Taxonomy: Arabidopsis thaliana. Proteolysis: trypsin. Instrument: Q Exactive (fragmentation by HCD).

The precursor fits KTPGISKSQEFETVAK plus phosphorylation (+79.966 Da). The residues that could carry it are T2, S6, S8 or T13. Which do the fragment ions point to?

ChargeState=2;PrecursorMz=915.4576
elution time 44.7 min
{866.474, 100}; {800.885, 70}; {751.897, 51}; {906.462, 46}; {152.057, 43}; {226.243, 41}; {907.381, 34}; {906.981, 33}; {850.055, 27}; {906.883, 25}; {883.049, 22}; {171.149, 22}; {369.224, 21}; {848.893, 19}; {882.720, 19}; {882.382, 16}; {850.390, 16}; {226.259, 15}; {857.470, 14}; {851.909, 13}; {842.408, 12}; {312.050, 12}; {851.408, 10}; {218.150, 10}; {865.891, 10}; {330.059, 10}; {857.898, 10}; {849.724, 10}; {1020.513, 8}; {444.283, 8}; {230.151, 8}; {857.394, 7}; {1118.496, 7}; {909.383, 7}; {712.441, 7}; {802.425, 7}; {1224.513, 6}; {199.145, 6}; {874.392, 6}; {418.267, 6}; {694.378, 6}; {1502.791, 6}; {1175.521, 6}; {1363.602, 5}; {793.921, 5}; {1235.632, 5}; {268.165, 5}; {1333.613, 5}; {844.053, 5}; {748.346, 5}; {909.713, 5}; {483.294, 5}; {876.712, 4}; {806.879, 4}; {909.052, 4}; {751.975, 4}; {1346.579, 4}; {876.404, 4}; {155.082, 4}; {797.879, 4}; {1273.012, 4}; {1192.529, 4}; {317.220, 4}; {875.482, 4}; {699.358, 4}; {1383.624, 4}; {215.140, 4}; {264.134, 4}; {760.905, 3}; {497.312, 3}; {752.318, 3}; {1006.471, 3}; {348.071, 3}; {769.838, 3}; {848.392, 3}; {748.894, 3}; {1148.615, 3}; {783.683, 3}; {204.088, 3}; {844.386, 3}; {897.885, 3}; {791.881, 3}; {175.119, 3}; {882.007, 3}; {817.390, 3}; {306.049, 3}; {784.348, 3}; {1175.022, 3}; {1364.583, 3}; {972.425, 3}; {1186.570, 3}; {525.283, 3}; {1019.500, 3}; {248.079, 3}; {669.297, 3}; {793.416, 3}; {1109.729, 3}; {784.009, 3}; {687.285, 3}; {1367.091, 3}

Judged by b(7) at 712.441 and y(9) at 1118.496, the fit is to S8 and not to S6. S8 accounts for y(4) at 418.267 and y(6) at 694.378, which T13 cannot do. The observation of b(2) at 230.151, y(14)++ at 800.885 and y(9) at 1118.496 is consistent with S8 and inconsistent with T2. S8 is the site: KTPGISKS(ph)QEFETVAK.

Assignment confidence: very strong
Assigned peaks: 218.150 y(2); 317.220 y(3); 418.267 y(4); 694.378 y(6); 1118.496 y(9); 1333.613 y(11); 800.885 y(14)++; 851.408 y(15)++; 230.151 b(2); 497.312 b(5); 712.441 b(7); 806.879 b(14)++; 842.408 b(15)++; 1020.513 y(9)-H3PO4; 1148.615 y(10)-H3PO4; 1235.632 y(11)-H3PO4; 1502.791 y(14)-H3PO4; 751.897 y(14)-H3PO4++; 791.881 y(14)-H2O++; 802.425 y(15)-H3PO4++; 748.346 b(13)-H2O++; 797.879 b(14)-H2O++; 793.416 b(15)-H3PO4++; 866.474 parent-H3PO4++; 906.462 parent-H2O++; 268.165 internal PGI; 483.294 internal PGISK; 851.909 y(15)++ isotope